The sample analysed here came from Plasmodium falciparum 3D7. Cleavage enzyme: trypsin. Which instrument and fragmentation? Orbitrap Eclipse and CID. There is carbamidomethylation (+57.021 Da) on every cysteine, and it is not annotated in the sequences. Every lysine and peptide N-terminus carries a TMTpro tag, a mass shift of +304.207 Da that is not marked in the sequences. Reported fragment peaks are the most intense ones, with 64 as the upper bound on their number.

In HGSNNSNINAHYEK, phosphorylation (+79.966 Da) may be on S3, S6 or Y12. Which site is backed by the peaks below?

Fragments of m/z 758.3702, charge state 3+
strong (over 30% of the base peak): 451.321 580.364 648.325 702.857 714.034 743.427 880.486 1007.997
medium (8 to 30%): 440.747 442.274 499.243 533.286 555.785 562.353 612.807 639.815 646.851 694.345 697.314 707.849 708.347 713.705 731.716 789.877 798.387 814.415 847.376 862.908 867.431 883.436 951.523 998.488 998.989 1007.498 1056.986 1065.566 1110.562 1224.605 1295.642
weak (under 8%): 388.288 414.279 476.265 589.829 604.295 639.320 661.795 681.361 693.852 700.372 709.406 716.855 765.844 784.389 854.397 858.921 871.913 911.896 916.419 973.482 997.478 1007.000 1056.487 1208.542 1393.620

The residue carrying it is S6: HGSNNS(+79.97)NINAHYEK. S6 fits b4 at 700.372 and b5 at 814.415; the alternative, S3, fails to. Take y4++ at 440.747, y3 at 743.427 and y4 at 880.486: this evidence fits S6 and not Y12.

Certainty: high, 99%
Assignments: a1 = 414.279, y4++ = 440.747, b1 = 442.274, y1 = 451.321, y5++ = 476.265, b7-H3PO4++ = 499.243, y6++ = 533.286, b8-H3PO4++ = 555.785, y2-H2O = 562.353, y2 = 580.364, y7++ = 589.829, b9-H3PO4++ = 612.807, y8++ = 646.851, b10-H3PO4++ = 648.325, b9++ = 661.795, y9-H3PO4++ = 681.361, b10++ = 697.314, b4 = 700.372, b11-H3PO4++ = 716.855, y3 = 743.427, b11++ = 765.844, b12-H3PO4++ = 798.387, b5 = 814.415, b12++ = 847.376, b13-H3PO4++ = 862.908, y13-H3PO4++ = 867.431, y4 = 880.486, b6-H3PO4 = 883.436, b13++ = 911.896, y13++ = 916.419, y5 = 951.523, b7-H3PO4 = 997.478, y6 = 1065.566, b8-H3PO4 = 1110.562, b8 = 1208.542, b9-H3PO4 = 1224.605, b10-H3PO4 = 1295.642, b10 = 1393.620